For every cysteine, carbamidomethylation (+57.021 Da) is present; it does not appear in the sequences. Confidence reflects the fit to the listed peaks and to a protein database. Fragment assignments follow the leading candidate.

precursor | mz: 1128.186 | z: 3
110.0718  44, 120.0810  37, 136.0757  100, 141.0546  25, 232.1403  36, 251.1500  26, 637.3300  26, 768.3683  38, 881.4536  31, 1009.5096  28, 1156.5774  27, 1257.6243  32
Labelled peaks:
- 232.14: y2
- 637.33: y5
- 768.37: y6
- 881.45: y7
- 1009.51: y8
- 1156.58: y9
- 1257.62: y10
- 251.15: internal HL
- 110.07: H immonium
- 120.08: F immonium
- 136.08: Y immonium
Match: TDYDNYVMFHLVNVNNGETFQLMELYGR
Estimated confidence: 90%
Could also be: none close
Elemental formula: C151H220N38O47S2
Theoretical neutral mass: 3381.5434 Da
Bond coverage: 7 of 27
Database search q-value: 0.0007
Protein match: Alpha-2u globulin (Obp3, Q63213)

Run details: The sample derives from Rattus norvegicus. Proteins were digested with trypsin.